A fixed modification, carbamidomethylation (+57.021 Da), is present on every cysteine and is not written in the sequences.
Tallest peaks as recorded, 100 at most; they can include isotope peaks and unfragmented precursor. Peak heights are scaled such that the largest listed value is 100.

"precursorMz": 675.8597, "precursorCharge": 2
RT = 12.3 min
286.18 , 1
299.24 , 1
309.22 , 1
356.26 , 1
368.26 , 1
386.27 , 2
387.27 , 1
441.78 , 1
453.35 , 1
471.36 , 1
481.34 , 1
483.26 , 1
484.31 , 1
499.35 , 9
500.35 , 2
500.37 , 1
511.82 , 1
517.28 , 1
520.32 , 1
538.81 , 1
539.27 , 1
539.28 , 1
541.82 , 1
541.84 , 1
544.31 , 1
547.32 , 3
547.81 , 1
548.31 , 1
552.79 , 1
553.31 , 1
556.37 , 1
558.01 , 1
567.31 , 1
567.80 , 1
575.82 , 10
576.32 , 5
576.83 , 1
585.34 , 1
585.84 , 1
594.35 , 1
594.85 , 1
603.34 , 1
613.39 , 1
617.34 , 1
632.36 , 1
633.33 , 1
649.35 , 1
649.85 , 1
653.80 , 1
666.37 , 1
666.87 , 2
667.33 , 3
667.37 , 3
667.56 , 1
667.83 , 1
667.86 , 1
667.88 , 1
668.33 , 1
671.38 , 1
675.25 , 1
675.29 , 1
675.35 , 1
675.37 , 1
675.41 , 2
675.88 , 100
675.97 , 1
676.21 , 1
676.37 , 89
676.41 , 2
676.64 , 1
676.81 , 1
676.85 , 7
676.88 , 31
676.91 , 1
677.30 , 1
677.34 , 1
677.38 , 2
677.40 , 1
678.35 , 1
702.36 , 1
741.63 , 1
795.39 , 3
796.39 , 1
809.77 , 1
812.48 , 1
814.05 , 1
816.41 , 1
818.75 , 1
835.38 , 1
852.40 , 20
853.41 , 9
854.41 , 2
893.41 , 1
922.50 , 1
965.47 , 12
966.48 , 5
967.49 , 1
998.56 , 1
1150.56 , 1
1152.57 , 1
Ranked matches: {"SIGKIGGAQNRSY": "99%"}
Modified residues: none
Precursor mass error: -0.2 ppm
Bond coverage: 8 of 12
Protein: Macrophage migration inhibitory factor (MIF, P14174)
Location: 64-76
Species: Homo sapiens
Peptide ends: one end was not made by the enzyme
Fragment assignments:
368.26: b4-H2O
386.27: b4
471.36: a5
481.34: b5-H2O
499.35: b5
500.35: b5 isotope
539.28: y4
547.32: y10²⁺
556.37: b6
575.82: y11²⁺
613.39: b7
649.35: y5-H2O
666.37: b8-H2O
666.87: p-H2O²⁺
667.33: y5
795.39: y7
796.39: y7 isotope
812.48: b9
835.38: y8-NH3
852.40: y8
853.41: y8 isotope
965.47: y9
966.48: y9 isotope
1150.56: y11

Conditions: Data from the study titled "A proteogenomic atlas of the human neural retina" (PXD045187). Origin (species): Homo sapiens. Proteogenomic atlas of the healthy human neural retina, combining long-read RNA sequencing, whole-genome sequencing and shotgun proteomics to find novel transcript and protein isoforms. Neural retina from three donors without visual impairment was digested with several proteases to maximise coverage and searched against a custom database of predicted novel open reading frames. The sample: material: neural retina; clinical group: healthy (no visual impairment). The proteins had been digested by chymotrypsin. The instrument in this experiment was timsTOF Pro 2. Expect fragment mass errors of up to 0.5 m/z.